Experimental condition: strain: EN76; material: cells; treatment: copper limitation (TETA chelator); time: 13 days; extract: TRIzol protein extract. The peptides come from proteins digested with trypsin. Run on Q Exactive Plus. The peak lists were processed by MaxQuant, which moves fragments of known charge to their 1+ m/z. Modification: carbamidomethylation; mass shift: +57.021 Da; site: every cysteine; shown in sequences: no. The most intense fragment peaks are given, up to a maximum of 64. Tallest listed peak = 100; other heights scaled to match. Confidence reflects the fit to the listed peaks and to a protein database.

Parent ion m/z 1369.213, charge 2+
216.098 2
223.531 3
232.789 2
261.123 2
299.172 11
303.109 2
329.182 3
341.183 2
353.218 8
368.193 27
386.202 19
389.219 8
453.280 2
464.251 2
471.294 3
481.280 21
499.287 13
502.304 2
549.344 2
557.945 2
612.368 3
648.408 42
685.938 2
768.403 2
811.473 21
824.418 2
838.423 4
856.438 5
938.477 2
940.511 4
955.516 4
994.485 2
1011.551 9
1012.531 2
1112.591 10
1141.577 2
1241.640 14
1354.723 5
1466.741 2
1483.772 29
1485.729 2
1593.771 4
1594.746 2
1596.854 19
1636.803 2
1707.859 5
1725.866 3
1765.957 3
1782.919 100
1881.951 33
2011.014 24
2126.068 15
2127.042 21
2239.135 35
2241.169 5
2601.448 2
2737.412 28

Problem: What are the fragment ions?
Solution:
- y5, 648.408
- y6 +Y, 811.473
- y7 +E, 940.511
- y8 +A, 1011.551
- y9 +T, 1112.591
- y10 +E, 1241.640
- y11 +I, 1354.723
- y12 +E, 1483.772
- y13 +I, 1596.854
- y14 +E, 1725.866
- y15 +G, 1782.919
- y17 +EV, 2011.014
- y18 +D, 2126.068
- y19 +I, 2239.135
- b3 +GLQ, 299.172
- b4 +S, 386.202
- b5 +I, 499.287
- b6 +I, 612.368
- b8 +DE, 856.438
- b9 +V, 955.516
- b10 +G, 1012.531
- b11 +E, 1141.577
- y12-NH3, 1466.741
- y14-H2O, 1707.859
- b4-H2O, 368.193
- b5-H2O, 481.280
- b8-H2O, 838.423
- b9-NH3, 938.477
- a5, 471.294
- precursor, 2737.412
- int QS, 216.098
- int YP, 261.123
- int LQS, 329.182
- int PYK, 389.219
- int PYKI, 502.304

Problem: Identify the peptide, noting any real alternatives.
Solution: GLQSIIDEVGEIEIETAEYPYKIK - firm

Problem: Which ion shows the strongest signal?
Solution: m/z 1782.919 is due to y15, that is, the last 15 residues (GEIEIETAEYPYKIK), charge 1+.

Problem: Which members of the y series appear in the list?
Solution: y5, y6, y7, y8, y9, y10, y11, y12, y13, y14, y15, y17, y18 and y19.

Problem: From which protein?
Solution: DNA-directed RNA polymerase subunit beta (rpoB, A0A060HG39), residues 4 to 27.

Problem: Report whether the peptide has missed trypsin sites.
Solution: 1, on the C-terminal side of K22.